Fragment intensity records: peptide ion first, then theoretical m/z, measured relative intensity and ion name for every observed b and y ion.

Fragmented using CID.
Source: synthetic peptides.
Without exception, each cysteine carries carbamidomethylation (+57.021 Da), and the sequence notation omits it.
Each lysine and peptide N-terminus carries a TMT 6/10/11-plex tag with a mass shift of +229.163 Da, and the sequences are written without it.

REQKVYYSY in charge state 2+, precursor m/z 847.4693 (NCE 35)
269.113 20 = y2
386.271 150 = b1
432.177 20 = y3
500.819 240 = b4^2+
515.314 110 = b2
550.353 569 = b5^2+
595.240 10 = y4
631.885 979 = b6^2+
643.372 70 = b3
713.416 999 = b7^2+
756.932 879 = b8^2+
1000.630 40 = b4
1051.566 80 = y6
1099.699 110 = b5
1179.625 210 = y7
1262.762 90 = b6
1308.667 150 = y8
1425.825 20 = b7

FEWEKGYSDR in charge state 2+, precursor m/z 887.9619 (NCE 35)
290.146 42 = y2
377.239 458 = b1
477.764 458 = y6^2+
506.281 916 = b2
540.241 125 = y4
589.834 125 = b5^2+
597.263 416 = y5
618.345 166 = b6^2+
635.325 958 = y8^2+
692.361 250 = b3
699.877 208 = b7^2+
743.393 250 = b8^2+
800.906 666 = b9^2+
821.403 999 = b4
954.521 958 = y6
1083.563 208 = y7
1178.661 250 = b5
1235.682 83 = b6
1269.642 416 = y8
1398.685 208 = y9
1600.805 833 = b9

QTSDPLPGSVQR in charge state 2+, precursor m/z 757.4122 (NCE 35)
358.229 50 = b1
427.248 20 = y8^2+
459.276 20 = b2
546.299 30 = y5
643.352 110 = y6
661.335 889 = b4
853.489 999 = y8
871.472 100 = b6
968.516 10 = y9
1055.548 20 = y10
1156.596 30 = y11
1339.706 30 = b11

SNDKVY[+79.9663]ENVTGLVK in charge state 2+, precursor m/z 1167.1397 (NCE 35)
376.276 410 = y1
431.245 50 = b2
475.344 250 = y2
544.829 50 = y8^2+
546.272 729 = b3
588.428 90 = y3
645.450 310 = y4
744.860 80 = b8^2+
746.497 360 = y5
794.395 50 = b9^2+
845.566 519 = y6
873.429 140 = b11^2+
894.507 999 = y11^2+
903.530 280 = b4
929.971 270 = b12^2+
952.021 110 = y12^2+
959.609 360 = y7
979.505 300 = b13^2+
1002.598 320 = b5
1009.042 130 = y13^2+
1088.651 470 = y8
1245.628 80 = b6
1331.681 190 = y9
1374.671 170 = b7
1430.749 180 = y10
1488.714 90 = b8
1587.782 190 = b9
1688.830 40 = b10
1745.851 30 = b11
1788.007 549 = y11
1858.935 160 = b12
1903.034 30 = y12
1958.004 330 = b13

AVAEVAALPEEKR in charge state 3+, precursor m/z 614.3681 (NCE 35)
175.119 71 = y1
266.692 214 = y2^2+
301.207 357 = b1
331.213 143 = y3^2+
400.276 285 = b2
444.261 357 = y5^2+
471.313 143 = b3
500.803 214 = y6^2+
532.377 143 = y2
536.322 214 = y7^2+
571.840 999 = y8^2+
600.355 999 = b4
661.419 71 = y3
685.896 143 = y10^2+
699.424 357 = b5
721.414 285 = y11^2+
770.461 428 = b6
833.993 642 = b12^2+
841.498 642 = b7
887.515 500 = y5
954.582 214 = b8
1000.599 143 = y6
1071.636 285 = y7

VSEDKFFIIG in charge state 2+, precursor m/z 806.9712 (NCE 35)
329.239 30 = b1
416.271 10 = b2
509.303 20 = b5^2+
545.313 20 = b3
582.837 120 = b6^2+
642.855 180 = y9^2+
656.371 699 = b7^2+
660.340 190 = b4
712.913 999 = b8^2+
769.455 539 = b9^2+
953.602 120 = y6
1068.629 20 = y7
1284.704 40 = y9

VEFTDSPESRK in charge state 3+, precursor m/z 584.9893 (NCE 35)
310.208 120 = y3^2+
329.239 20 = b1
376.276 30 = y1
423.256 20 = y5^2+
458.281 70 = b2
466.772 999 = y6^2+
574.809 30 = y8^2+
605.350 10 = b3
648.343 40 = y9^2+
689.346 10 = b10^2+
706.397 10 = b4
712.865 50 = y10^2+
821.424 529 = b5
908.456 20 = b6
1134.552 20 = b8

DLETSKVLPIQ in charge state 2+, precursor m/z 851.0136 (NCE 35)
345.197 30 = b1
357.213 30 = y3
458.281 20 = b2
470.297 10 = y4
557.855 10 = y8^2+
566.834 120 = b6^2+
587.324 40 = b3
616.369 320 = b7^2+
672.911 999 = b8^2+
688.371 10 = b4
721.437 110 = b9^2+
775.404 10 = b5
777.979 340 = b10^2+
1013.656 10 = y7
1114.703 30 = y8
1132.661 30 = b6
1231.730 60 = b7
1243.746 10 = y9
1344.814 170 = b8
1356.830 20 = y10

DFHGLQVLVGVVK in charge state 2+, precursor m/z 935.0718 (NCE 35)
345.197 400 = b1
376.276 759 = y1
464.248 120 = b6^2+
471.831 10 = y7^2+
475.344 549 = y2
492.266 200 = b2
513.782 130 = b7^2+
570.324 90 = b8^2+
574.413 80 = y3
619.858 50 = b9^2+
620.913 60 = y10^2+
629.324 340 = b3
631.434 999 = y4
648.369 210 = b10^2+
686.346 200 = b4
689.443 210 = y11^2+
730.502 599 = y5
747.438 70 = b12^2+
762.977 50 = y12^2+
799.430 450 = b5
843.586 599 = y6
927.489 170 = b6
942.655 200 = y7
1026.557 430 = b7
1070.714 370 = y8
1139.641 579 = b8
1183.798 100 = y9
1238.709 559 = b9
1240.819 639 = y10
1295.731 170 = b10
1377.878 300 = y11
1394.799 230 = b11
1493.868 380 = b12
1524.946 390 = y12

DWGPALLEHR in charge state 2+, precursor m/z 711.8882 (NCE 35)
312.178 599 = y2
345.197 480 = b1
531.276 240 = b2
554.305 80 = y4
588.298 240 = b3
624.832 400 = b9^2+
667.389 240 = y5
685.351 80 = b4
738.426 40 = y6
756.388 120 = b5
835.478 240 = y7
869.472 240 = b6
892.500 320 = y8
982.556 160 = b7
1078.579 599 = y9
1111.599 999 = b8
1248.657 320 = b9

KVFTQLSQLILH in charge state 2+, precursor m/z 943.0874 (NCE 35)
269.161 20 = y2
382.245 20 = y3
495.329 20 = y4
587.428 50 = b1
588.381 70 = b6^2+
623.388 30 = y5
631.897 70 = b7^2+
695.927 559 = b8^2+
710.420 20 = y6
752.469 999 = b9^2+
809.011 839 = b10^2+
823.504 20 = y7
833.565 40 = b3
865.553 659 = b11^2+
1052.610 10 = y9
1062.671 40 = b5
1175.755 60 = b6
1199.678 10 = y10
1262.787 40 = b7
1298.747 20 = y11
1390.846 40 = b8
1503.930 80 = b9
1617.014 140 = b10
1730.098 120 = b11

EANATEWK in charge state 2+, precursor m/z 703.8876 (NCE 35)
359.213 390 = b1
376.276 539 = y1
396.726 40 = y4^2+
430.250 280 = b2
489.266 250 = y6^2+
524.785 20 = y7^2+
544.293 400 = b3
562.355 999 = y2
615.330 480 = b4
691.398 210 = y3
716.378 200 = b5
792.445 470 = y4
845.420 849 = b6
863.482 290 = y5
977.525 320 = y6
1031.500 260 = b7
1048.562 569 = y7

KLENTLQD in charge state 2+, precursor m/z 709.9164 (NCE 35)
262.103 20 = y2
472.302 70 = b4^2+
522.826 300 = b5^2+
579.368 450 = b6^2+
587.428 60 = b1
590.278 10 = y5
643.398 999 = b7^2+
700.512 140 = b2
829.555 50 = b3
943.598 30 = b4
1044.645 30 = b5
1157.729 100 = b6

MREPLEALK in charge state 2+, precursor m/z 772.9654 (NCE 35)
361.211 100 = b1
376.276 609 = y1
489.360 260 = y2
493.271 70 = b6^2+
514.813 10 = y7^2+
517.312 380 = b2
528.789 60 = b7^2+
560.397 979 = y3
585.331 110 = b8^2+
592.864 100 = y8^2+
646.354 519 = b3
689.440 150 = y4
743.407 310 = b4
802.524 40 = y5
856.491 130 = b5
899.576 999 = y6
985.534 869 = b6
1028.619 340 = y7
1056.571 170 = b7
1169.655 400 = b8
1184.720 50 = y8